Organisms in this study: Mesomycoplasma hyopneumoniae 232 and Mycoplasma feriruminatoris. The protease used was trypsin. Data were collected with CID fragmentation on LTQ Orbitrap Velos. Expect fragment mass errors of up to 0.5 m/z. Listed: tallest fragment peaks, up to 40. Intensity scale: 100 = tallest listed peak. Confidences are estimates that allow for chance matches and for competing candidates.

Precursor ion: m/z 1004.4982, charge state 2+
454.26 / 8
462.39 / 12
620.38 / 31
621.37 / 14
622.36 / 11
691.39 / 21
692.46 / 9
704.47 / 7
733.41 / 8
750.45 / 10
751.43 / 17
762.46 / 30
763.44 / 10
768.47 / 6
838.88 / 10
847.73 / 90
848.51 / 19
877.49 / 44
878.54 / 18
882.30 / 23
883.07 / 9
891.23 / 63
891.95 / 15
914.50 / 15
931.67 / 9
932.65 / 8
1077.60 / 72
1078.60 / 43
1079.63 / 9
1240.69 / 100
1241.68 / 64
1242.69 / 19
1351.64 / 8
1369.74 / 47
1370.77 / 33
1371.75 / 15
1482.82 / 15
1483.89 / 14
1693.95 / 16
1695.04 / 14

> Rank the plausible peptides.
LNSPNLEYSLDAASASLDK, probability 0.99

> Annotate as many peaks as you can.
462.39: y4
620.38: y6
691.39: y7
692.46: y7 M+1
750.45: b7-H2O
751.43: b7-NH3
762.46: y8
763.44: y8 M+1
768.47: b7
847.73: y16²⁺
877.49: y9
878.54: y9 M+1
891.23: y17²⁺
914.50: b8-NH3
1077.60: y11
1078.60: y11 M+1
1240.69: y12
1241.68: y12 M+1
1351.64: y13-H2O
1369.74: y13
1370.77: y13 M+1
1482.82: y14
1483.89: y14 M+1
1693.95: y16
1695.04: y16 M+1

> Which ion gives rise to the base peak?
m/z 1240.69 is labelled y12, which refers to the last 12 residues (YSLDAASASLDK), charge 1+.

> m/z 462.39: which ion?
The ion y4 accounts for m/z 462.39: the last 4 residues (SLDK), charge 1+.